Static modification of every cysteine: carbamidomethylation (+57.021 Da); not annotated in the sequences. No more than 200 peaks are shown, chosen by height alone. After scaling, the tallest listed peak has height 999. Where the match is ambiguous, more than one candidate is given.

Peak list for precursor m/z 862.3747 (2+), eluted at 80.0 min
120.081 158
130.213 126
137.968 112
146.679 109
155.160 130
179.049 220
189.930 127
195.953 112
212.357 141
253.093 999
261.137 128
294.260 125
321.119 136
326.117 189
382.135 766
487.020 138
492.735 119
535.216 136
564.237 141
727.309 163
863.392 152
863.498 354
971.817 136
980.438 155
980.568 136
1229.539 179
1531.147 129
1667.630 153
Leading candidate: DHEISYAKYGSFFC (probable, 90%)
Explained intensity: 50%
Bond coverage: 5 of 13
Peak labels:
120.08: F immonium
179.05: y1
253.09: b2
326.12: y2
382.14: b3
564.24: b5-H2O
727.31: b6-H2O
1229.54: y10

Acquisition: Proteins were digested with Asp-N. Note that the data were acquired on Orbitrap Exploris 480 with HCD fragmentation.